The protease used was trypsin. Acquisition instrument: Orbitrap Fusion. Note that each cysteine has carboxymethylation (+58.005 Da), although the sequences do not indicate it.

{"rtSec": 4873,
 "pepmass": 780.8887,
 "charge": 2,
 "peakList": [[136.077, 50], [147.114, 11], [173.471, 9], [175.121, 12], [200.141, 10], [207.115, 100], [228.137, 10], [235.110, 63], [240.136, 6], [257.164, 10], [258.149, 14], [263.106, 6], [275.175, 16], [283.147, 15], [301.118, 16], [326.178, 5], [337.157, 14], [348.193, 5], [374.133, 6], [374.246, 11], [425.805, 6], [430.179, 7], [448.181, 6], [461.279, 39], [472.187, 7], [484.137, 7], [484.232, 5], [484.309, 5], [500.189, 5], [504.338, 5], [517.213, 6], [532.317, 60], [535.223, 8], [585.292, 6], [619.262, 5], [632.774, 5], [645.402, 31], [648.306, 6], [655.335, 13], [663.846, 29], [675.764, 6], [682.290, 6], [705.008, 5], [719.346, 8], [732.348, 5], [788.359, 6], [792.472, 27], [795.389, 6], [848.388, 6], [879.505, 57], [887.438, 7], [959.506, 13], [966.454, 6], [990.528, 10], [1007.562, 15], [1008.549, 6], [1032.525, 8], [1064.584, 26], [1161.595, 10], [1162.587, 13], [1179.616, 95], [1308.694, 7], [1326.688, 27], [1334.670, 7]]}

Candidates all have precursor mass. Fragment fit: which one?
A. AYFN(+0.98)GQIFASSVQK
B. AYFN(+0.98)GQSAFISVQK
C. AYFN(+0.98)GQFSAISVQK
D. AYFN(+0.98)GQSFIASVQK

Final answer: D, AYFN(+0.98)GQSFIASVQK.

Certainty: high
Fragment ions: 136.077 = imm(Y), 147.114 = y1+, 200.141 = VQ-CO internal, 207.115 = a2+, 228.137 = VQ internal, 235.110 = b2+, 257.164 = y2-H2O+, 258.149 = y2-NH3+, 263.106 = FN(+0.98) internal, 275.175 = y2+, 301.118 = N(+0.98)GQ internal, 374.246 = y3+, 461.279 = y4+, 532.317 = y5+, 645.402 = y6+, 655.335 = y12-NH3++, 663.846 = y12++, 682.290 = b6+, 792.472 = y7+, 879.505 = y8+, 990.528 = y9-NH3+, 1007.562 = y9+, 1064.584 = y10+, 1161.595 = y11-H2O+, 1162.587 = y11-NH3+, 1179.616 = y11+, 1326.688 = y12+